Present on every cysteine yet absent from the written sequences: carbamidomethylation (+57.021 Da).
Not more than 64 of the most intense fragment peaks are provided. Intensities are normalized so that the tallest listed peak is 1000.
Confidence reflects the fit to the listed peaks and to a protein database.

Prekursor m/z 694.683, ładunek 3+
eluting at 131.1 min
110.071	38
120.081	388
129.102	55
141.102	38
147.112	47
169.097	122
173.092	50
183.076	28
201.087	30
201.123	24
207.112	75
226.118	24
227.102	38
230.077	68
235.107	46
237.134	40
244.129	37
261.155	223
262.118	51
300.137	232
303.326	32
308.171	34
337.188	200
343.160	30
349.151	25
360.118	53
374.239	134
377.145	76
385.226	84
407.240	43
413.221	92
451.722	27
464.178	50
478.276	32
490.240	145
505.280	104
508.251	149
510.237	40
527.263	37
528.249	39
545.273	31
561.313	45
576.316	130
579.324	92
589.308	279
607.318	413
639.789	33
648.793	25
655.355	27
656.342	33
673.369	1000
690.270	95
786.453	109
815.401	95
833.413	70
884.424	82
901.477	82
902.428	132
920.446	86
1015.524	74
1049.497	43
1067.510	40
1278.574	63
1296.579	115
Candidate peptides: no peptide assigned
Measured neutral mass: 2081.027 Da

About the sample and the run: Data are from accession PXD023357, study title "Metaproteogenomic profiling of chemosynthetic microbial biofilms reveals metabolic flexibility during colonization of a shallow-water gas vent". Metaproteogenomic study of filamentous chemosynthetic microbial biofilms at a shallow-water CO2/H2S gas vent, comparing a young biofilm (grown 4 days on glass slides) with an established filament community on rocks. One sample of each stage was analysed by label-free metaproteomics, with metagenomes used for protein identification. Enzyme used for proteolysis: trypsin.